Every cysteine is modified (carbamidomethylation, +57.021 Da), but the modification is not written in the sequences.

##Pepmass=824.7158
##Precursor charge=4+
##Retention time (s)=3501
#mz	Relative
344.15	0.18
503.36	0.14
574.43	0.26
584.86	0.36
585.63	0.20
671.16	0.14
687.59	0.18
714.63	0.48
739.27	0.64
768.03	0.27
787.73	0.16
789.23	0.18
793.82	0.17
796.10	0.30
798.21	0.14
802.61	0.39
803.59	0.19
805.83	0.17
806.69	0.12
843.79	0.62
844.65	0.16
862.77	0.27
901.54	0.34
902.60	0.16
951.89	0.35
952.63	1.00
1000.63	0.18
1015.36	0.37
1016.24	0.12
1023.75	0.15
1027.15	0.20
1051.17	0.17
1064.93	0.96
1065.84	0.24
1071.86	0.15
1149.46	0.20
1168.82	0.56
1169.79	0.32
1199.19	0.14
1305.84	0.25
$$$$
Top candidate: DIDVPFKPSRVILQDFTGVPAVVDLASLRK (confident, 99%)
Mods: none
Mass error: +0.0 ppm
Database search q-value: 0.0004
Neutral mass: 3294.834 Da
Order taken from the database: D1-D3, V4-S9, V11-D15, F16-G18, S27-K30
Explained peaks:
1064.93	b19 2+
1168.82	y11
714.63	y20 3+
802.61	y7
1015.36	b18 2+
584.86	y11 2+
901.54	y8
1169.79	y11 13C
862.77	b15 2+
574.43	y5
1149.46	y21 2+
803.59	y7 13C
1000.63	y9
344.15	b3
687.59	y6
902.60	y8 13C
1071.86	y10
503.36	y4

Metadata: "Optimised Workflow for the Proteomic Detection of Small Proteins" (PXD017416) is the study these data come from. Species: Bacillus subtilis subsp. subtilis str. 168. Sample details: strain: 168 trp+; material: cells (intracellular proteins); extract: Lys-C digest; method: LTQ Orbitrap Elite, CID. The fragmentation method was CID. Expect fragment mass errors of up to 0.5 m/z.